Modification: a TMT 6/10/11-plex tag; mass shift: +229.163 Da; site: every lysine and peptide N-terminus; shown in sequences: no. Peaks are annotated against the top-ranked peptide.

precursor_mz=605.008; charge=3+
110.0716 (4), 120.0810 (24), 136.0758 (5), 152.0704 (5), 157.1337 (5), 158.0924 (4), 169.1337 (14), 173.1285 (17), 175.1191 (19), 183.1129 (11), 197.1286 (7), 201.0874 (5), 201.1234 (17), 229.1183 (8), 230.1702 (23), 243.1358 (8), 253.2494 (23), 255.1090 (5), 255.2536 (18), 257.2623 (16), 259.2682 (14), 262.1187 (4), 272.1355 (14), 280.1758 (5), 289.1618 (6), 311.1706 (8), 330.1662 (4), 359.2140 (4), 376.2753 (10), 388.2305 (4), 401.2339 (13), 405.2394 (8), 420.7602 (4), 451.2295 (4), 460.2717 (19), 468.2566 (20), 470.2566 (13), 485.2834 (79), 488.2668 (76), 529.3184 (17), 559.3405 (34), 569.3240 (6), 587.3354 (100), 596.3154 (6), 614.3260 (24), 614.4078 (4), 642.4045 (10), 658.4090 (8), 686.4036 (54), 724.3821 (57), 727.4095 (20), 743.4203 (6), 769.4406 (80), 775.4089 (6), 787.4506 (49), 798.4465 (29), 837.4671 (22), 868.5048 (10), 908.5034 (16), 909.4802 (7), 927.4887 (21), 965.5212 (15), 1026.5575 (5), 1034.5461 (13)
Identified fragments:
- y_1, 175.1191
- y_2, 289.1618
- y_3, 388.2305
- y_4, 485.2834
- y_5, 614.3260
- y_6, 727.4095
- y_7, 798.4465
- y_8, 927.4887
- y_9, 1026.5575
- b_2, 401.2339
- b_3, 488.2668
- b_4, 587.3354
- b_5, 686.4036
- b_6, 787.4506
- y_1-NH3, 158.0924
- y_2-NH3, 272.1355
- y_4-NH3, 468.2566
- y_5-H2O, 596.3154
- y_8-H2O, 909.4802
- b_3-H2O, 470.2566
- b_4-H2O, 569.3240
- b_6-H2O, 769.4406
- b_7-H2O, 868.5048
- a_3, 460.2717
- a_4, 559.3405
- a_5, 658.4090
- internal-PV-CO, 169.1337
- internal-VT-CO, 173.1285
- internal-VT-H2O, 183.1129
- internal-PV, 197.1286
- internal-EA, 201.0874
- internal-VT, 201.1234
- internal-VE, 229.1183
- internal-LE, 243.1358
- internal-PVN, 311.1706
- internal-TVE, 330.1662
- whole tag, 230.1702
Assignment: GNSVVTVEALEPVNR
Match confidence: 99%
Lower-ranked matches: none in contention
Modified residues: only the fixed ones; Monoisotopic mass: 1811.9944 Da; Share of listed intensity explained: 72%; Bond coverage: 13 of 14; Neutral mass: 1812.002 Da; Order not fixed by the main ion series: G1-N2

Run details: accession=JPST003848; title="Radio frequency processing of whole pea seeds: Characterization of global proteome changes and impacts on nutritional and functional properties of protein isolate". Sample source (organism): Lathyrus oleraceus subsp. oleraceus. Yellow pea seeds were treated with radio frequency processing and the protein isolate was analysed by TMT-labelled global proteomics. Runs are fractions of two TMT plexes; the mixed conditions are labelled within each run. Conditions of this sample: material: seed protein isolate. The digesting enzyme was trypsin. Analysis was carried out on Q Exactive.